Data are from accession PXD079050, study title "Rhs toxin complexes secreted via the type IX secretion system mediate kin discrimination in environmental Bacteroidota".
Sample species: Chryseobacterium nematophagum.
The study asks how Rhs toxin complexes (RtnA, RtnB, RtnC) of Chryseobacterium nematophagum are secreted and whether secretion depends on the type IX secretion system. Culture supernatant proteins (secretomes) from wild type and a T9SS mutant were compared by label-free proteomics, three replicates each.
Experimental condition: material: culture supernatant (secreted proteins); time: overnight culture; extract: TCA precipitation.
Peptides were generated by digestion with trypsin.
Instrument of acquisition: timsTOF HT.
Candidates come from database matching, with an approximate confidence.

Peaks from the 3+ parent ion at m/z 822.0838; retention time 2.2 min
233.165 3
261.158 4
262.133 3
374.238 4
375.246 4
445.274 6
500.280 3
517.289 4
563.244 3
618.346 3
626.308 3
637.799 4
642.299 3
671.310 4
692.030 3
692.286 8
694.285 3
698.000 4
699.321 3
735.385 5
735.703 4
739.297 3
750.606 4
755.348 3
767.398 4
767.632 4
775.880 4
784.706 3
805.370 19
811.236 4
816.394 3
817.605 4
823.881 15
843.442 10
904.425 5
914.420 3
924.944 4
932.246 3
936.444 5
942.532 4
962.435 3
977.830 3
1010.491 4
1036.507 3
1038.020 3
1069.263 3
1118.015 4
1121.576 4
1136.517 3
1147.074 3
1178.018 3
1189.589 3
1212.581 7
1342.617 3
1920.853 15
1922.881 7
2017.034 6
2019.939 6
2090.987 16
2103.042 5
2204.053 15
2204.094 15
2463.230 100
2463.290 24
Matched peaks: 563.244 is y5 | 692.286 is y6 +E | 805.370 is y7 +L | 904.425 is y8 +V | 1920.853 is y16 | 2019.939 is y17 +V | 1010.491 is y17++ | 2090.987 is y18 +A | 2204.053 is y19 +L | 261.158 is b2 +LF | 374.238 is b3 +L | 445.274 is b4 +A | 2017.034 is b17 | 233.165 is a2 | 816.394 is p-NH3+++
Putative peptide: LFLAVFSHC[Carbamidomethyl]LKDEVLEDGSER
Certainty: fairly confident
Calculated monoisotopic mass: 2463.2104 Da | Precursor mass error: +7.8 ppm | Explained intensity: 27% | Cleavages seen: 9 of 20 | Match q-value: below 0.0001 | From protein: Glycine--tRNA ligase (glyQS, A0A3M7TDB9) | Residues: 380-400 | Species: Chryseobacterium nematophagum | Measured neutral mass: 2463.230 Da | Residues the ladder does not order: L1-F2, F6-E13, G18-R21